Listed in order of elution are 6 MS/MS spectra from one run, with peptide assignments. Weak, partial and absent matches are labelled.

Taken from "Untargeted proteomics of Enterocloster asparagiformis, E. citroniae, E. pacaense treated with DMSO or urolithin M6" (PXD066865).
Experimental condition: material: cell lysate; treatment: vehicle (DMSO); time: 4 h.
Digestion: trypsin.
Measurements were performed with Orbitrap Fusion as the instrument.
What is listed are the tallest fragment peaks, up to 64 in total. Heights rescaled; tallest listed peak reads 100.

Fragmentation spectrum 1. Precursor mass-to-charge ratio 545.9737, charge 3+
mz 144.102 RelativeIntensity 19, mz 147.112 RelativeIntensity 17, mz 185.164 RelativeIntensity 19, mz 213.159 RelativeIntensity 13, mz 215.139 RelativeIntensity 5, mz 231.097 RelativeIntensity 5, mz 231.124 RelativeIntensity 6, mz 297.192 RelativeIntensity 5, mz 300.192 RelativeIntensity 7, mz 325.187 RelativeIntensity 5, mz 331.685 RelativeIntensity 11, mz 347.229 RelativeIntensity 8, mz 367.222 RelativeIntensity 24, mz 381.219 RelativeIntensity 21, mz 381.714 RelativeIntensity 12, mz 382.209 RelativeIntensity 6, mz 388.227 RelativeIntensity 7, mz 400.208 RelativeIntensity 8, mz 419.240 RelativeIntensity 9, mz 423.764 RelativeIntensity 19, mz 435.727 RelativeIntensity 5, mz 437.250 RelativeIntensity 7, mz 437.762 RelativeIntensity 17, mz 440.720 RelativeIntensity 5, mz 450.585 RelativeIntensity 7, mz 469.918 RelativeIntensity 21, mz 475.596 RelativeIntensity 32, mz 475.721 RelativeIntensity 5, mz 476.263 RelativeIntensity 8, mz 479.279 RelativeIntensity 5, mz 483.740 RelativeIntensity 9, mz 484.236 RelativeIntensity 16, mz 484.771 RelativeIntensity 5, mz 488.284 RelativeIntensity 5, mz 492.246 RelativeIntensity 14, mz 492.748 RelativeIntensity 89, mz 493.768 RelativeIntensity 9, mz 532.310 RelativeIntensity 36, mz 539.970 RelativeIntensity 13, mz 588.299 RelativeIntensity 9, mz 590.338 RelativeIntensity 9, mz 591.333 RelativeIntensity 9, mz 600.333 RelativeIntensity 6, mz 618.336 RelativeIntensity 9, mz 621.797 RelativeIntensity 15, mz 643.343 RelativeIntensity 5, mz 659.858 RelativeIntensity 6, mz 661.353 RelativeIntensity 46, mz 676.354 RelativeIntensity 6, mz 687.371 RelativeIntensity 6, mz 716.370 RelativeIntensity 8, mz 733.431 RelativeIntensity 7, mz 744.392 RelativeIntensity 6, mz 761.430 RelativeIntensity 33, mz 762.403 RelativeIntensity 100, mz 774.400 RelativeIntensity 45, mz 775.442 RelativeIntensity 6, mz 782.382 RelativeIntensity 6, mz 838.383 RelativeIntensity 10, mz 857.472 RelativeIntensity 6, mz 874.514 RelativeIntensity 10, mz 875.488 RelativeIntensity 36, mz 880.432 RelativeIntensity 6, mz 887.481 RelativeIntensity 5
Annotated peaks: [(147.112, "y1"), (347.229, "y3"), (532.310, "y5"), (661.353, "y6"), (762.403, "y7"), (875.488, "y8"), (600.333, "y12²⁺"), (300.192, "b2"), (437.250, "b3"), (331.685, "b6²⁺"), (761.430, "b7"), (381.219, "b7²⁺"), (874.514, "b8"), (437.762, "b8²⁺"), (488.284, "b9²⁺"), (643.343, "y6-H2O"), (659.858, "y13-H2O²⁺"), (419.240, "b3-H2O"), (479.279, "b9-H2O²⁺"), (733.431, "a7"), (539.970, "precursor-H2O³⁺"), (185.164, "int VL-CO"), (213.159, "int VL"), (215.139, "int LT"), (231.097, "int TE"), (325.187, "int PGAV")]
Assignment: IK(+58.01)HPGAVLTEGQTVK
Chance of being right: 75%

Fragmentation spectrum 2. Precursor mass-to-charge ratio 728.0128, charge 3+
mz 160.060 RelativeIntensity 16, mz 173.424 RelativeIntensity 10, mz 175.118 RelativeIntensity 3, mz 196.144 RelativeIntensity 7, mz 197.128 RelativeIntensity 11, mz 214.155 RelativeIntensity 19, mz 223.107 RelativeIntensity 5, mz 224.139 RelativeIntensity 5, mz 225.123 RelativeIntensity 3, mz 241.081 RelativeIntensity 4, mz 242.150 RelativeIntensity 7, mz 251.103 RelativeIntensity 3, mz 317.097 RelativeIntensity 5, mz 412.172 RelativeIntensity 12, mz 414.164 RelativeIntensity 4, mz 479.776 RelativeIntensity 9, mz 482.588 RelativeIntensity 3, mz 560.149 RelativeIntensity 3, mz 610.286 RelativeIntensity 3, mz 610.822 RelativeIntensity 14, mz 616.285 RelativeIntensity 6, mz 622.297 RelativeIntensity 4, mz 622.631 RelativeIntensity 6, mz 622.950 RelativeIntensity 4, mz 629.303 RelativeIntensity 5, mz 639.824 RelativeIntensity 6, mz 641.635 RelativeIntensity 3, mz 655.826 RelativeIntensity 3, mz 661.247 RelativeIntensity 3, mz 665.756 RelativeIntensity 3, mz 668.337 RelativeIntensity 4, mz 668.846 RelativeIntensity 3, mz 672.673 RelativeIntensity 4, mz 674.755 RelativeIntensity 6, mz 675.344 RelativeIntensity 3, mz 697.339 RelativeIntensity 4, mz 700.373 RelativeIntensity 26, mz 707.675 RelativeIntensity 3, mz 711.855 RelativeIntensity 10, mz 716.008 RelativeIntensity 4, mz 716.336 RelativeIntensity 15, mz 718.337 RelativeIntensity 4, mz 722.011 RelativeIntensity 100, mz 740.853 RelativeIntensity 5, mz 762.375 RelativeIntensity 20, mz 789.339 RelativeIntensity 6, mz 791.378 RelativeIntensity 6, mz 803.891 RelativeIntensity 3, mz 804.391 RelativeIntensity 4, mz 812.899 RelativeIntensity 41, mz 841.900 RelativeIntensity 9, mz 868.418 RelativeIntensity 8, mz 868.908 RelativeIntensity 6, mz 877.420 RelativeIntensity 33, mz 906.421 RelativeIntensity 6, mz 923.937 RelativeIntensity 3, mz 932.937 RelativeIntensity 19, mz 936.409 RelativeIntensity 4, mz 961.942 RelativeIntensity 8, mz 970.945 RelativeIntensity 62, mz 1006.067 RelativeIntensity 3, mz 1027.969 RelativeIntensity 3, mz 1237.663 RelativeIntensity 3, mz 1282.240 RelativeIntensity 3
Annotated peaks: none
Assignment: unidentified

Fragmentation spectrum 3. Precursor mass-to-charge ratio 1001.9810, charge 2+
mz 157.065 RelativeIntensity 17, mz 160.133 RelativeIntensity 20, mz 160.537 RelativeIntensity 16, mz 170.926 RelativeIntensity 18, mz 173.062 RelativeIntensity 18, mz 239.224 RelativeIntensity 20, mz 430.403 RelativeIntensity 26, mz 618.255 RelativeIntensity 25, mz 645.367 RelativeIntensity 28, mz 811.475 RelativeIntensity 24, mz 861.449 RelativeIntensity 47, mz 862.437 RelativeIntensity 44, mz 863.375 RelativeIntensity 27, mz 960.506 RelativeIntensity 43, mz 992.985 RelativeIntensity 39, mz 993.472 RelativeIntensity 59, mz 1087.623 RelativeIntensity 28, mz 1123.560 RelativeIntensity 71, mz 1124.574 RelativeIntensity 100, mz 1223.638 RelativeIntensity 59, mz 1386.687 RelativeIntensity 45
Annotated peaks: [(645.367, "y6"), (861.449, "y8"), (960.506, "y9"), (1123.560, "y10"), (992.985, "precursor-NH3²⁺")]
Assignment: SKDGNDYVYVTDNSGVIR via the M+1 peak
Chance of being right: 60%

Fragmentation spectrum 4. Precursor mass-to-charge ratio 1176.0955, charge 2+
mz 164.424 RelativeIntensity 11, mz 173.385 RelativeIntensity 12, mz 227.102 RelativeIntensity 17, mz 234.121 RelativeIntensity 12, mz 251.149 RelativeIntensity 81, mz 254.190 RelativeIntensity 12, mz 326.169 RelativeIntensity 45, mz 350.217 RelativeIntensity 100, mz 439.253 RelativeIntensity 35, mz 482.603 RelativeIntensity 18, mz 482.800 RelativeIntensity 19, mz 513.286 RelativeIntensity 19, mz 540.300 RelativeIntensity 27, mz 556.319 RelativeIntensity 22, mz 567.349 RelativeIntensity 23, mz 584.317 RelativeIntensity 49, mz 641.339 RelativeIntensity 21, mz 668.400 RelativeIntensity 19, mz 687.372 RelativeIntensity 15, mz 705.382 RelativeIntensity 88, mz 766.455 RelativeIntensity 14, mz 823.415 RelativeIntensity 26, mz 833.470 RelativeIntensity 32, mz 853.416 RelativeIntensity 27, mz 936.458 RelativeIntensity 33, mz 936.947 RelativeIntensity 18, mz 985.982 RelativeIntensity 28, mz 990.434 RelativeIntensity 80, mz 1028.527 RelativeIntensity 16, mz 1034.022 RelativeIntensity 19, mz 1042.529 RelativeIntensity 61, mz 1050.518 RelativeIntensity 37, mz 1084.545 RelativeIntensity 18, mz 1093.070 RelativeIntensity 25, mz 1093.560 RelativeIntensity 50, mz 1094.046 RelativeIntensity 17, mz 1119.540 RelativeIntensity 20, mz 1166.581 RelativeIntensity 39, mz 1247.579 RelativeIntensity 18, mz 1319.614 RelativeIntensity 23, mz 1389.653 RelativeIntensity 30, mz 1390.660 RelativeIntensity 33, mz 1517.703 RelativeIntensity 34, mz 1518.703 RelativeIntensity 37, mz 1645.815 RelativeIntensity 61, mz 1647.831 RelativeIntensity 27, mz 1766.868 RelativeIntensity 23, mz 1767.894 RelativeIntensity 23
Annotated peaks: [(705.382, "y6"), (833.470, "y7"), (1766.868, "y16"), (1050.518, "y19²⁺"), (251.149, "b2"), (350.217, "b3"), (513.286, "b4"), (584.317, "b5"), (641.339, "b6"), (853.416, "b8"), (1119.540, "b10"), (1247.579, "b11"), (1389.653, "b13"), (1517.703, "b14"), (1645.815, "b15"), (823.415, "b15²⁺"), (936.458, "b17²⁺"), (985.982, "b18²⁺"), (1042.529, "b19²⁺"), (1093.070, "b20²⁺"), (687.372, "y6-H2O"), (1034.022, "b19-NH3²⁺"), (1084.545, "b20-NH3²⁺"), (556.319, "a5"), (1166.581, "precursor-H2O²⁺"), (227.102, "int PE"), (326.169, "int PEV"), (439.253, "int PEVL"), (540.300, "int PEVLT"), (1390.660, "b13 M+1"), (1518.703, "b14 M+1")]
Assignment: LHVYAGPDHEQAAQKPEVLTF via the M+1 peak
Chance of being right: 99%
Elemental formula: C107H160N28O32
Theoretical neutral mass: 2349.1753 Da
Matched intensity: 74%

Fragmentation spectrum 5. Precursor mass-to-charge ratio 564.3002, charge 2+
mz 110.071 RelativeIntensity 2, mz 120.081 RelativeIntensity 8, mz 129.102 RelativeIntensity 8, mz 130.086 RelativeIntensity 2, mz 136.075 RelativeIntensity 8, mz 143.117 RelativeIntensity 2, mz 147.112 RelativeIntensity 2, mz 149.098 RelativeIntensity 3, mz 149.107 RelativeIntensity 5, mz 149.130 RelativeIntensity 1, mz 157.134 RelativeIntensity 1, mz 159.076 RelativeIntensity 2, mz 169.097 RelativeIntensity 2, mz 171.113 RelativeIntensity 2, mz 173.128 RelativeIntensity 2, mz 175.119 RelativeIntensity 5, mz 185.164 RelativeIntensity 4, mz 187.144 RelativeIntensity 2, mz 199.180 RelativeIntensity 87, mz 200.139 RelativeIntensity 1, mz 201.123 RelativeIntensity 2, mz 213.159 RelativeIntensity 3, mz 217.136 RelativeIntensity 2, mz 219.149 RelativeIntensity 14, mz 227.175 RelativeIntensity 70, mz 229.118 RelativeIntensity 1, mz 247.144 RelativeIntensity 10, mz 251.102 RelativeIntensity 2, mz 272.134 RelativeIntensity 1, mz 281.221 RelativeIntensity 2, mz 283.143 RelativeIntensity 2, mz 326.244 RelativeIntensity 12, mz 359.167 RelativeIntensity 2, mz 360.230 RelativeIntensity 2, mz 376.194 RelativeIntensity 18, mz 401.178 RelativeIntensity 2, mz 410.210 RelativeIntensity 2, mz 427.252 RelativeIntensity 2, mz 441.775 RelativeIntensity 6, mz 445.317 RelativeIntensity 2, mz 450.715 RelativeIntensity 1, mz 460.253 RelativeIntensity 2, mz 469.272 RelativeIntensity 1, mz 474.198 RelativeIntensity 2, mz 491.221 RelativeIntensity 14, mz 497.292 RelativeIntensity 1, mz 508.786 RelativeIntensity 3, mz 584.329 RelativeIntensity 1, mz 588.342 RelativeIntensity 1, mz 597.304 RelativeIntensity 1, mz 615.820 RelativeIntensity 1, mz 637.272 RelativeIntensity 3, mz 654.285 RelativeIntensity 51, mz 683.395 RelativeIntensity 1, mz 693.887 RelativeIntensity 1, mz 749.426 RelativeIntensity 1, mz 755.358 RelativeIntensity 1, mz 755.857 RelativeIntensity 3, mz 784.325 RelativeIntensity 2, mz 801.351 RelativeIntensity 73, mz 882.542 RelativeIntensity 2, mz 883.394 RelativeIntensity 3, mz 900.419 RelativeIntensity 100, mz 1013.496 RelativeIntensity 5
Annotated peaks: [(175.119, "y1"), (376.194, "y3"), (491.221, "y4"), (654.285, "y5"), (801.351, "y6"), (401.178, "y6²⁺"), (900.419, "y7"), (450.715, "y7²⁺"), (1013.496, "y8"), (227.175, "b2"), (326.244, "b3"), (272.134, "y2-NH3"), (359.167, "y3-NH3"), (474.198, "y4-NH3"), (784.325, "y6-NH3"), (883.394, "y7-NH3"), (199.180, "a2"), (185.164, "int IV-CO"), (213.159, "int IV"), (219.149, "int VF-CO"), (247.144, "int VF"), (360.230, "int IVF"), (410.210, "int VFY"), (120.081, "imm F"), (136.075, "imm Y")]
Assignment: LIVFYDSNR via the M+1 peak
Chance of being right: 99%
Elemental formula: C52H79N13O15
Theoretical neutral mass: 1125.5819 Da
Matched intensity: 86%
Protein's organism: [Clostridium] asparagiforme

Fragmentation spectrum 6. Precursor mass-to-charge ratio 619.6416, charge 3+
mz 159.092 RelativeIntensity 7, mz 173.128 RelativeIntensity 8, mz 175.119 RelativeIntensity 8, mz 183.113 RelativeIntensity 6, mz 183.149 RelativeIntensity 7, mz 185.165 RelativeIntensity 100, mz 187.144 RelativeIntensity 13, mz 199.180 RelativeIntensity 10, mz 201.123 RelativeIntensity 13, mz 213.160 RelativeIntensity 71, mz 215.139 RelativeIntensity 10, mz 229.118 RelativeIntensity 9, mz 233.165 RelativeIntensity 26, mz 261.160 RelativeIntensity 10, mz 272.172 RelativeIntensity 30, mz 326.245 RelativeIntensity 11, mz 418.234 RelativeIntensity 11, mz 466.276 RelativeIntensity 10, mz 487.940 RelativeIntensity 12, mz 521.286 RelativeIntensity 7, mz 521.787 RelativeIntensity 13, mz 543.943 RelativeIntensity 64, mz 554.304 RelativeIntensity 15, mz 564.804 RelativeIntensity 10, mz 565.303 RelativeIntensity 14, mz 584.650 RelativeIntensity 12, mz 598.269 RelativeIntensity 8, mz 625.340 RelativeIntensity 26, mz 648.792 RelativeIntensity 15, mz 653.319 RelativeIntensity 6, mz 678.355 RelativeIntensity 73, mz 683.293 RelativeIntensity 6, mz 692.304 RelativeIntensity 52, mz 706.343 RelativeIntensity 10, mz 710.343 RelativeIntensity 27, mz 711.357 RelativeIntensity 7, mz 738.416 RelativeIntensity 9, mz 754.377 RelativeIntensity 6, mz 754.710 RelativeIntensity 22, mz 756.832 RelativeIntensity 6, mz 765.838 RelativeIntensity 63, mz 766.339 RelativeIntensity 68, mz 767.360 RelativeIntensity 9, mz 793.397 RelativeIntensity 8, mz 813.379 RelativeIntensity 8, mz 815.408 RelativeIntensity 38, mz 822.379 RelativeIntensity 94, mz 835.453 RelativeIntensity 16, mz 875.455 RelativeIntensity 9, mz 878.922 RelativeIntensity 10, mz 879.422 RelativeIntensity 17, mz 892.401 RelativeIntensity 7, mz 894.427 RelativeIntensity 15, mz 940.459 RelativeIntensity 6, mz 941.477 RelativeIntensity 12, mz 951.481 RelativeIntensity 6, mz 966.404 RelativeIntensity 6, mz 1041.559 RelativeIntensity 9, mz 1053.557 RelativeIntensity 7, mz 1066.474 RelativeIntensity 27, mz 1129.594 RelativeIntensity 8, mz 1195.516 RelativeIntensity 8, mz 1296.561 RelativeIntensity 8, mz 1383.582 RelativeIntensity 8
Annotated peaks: [(466.276, "y3"), (678.355, "y5"), (793.397, "y6"), (894.427, "y7"), (1066.474, "y9"), (1195.516, "y10"), (598.269, "y10²⁺"), (1296.561, "y11"), (648.792, "y11²⁺"), (1383.582, "y12"), (692.304, "y12²⁺"), (765.838, "y13²⁺"), (822.379, "y14²⁺"), (878.922, "y15²⁺"), (213.160, "b2"), (326.245, "b3"), (683.293, "y12-H2O²⁺"), (756.832, "y13-H2O²⁺"), (813.379, "y14-H2O²⁺"), (185.165, "a2"), (233.165, "int LF-CO"), (261.160, "int LF"), (766.339, "y13²⁺ M+1"), (879.422, "y15²⁺ M+1")]
Assignment: VLLFSTEGDTDPDRYK via the M+1 peak
Chance of being right: 99%
Elemental formula: C82H126N20O29
Theoretical neutral mass: 1854.9000 Da
Matched intensity: 58%